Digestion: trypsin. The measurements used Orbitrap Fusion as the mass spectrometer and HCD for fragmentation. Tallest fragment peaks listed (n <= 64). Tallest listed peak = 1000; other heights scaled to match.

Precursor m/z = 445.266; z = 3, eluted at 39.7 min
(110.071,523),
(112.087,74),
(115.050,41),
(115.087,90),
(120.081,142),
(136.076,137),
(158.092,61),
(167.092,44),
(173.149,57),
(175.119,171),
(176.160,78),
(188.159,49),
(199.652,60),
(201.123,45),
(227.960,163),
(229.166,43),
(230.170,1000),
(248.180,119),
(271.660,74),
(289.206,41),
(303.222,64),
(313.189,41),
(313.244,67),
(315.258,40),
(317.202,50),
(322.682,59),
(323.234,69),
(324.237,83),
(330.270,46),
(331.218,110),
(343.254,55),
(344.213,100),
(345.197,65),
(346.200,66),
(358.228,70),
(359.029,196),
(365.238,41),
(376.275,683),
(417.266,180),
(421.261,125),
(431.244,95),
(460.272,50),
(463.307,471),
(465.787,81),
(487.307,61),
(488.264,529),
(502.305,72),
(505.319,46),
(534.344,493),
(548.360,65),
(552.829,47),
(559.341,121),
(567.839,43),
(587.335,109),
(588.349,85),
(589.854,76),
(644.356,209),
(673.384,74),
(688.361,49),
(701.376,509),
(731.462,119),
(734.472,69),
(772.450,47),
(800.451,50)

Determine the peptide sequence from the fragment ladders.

At charge 3+, a precursor m/z of 445.266 gives a neutral mass of 1332.776 Da.

Reading from the C-terminal end, the y series starts at water plus a proton (19.018):
y1 376.275: +357.257 = K(+229.16)
y2 463.307: +87.032 = S
y3 534.344: +71.037 = A
Whole peptide (MH+) minus the last y ion: 799.44 = an unresolved gap

b series, N-terminal end first, starting from the mass of a proton (1.007):
b1 317.202: +316.195 = S with the terminal +229.16
b2 431.244: +114.042 = N
b3 488.264: +57.020 = G
b4 587.335: +99.071 = V
b5 644.356: +57.021 = G
b6 701.376: +57.020 = G
b7 800.451: +99.075 = V
From the end of the b ladder to the whole peptide (MH+, less water): 515.32 = an unresolved gap

Record: peptide [TMT6plex]-SNGVGGVASK[TMT6plex], matched; mass 1332.777 Da, calculated.

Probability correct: 99%
Peak annotations: intact tag at 230.170; a1 at 289.206; int VGGV at 313.189; b1 at 317.202; y1 at 376.275; b2 at 431.244; a3 at 460.272; y2 at 463.307; b3 at 488.264; y3 at 534.344; a4 at 559.341; b4 at 587.335; b5 at 644.356; a6 at 673.384; b6 at 701.376; a7 at 772.450; b7 at 800.451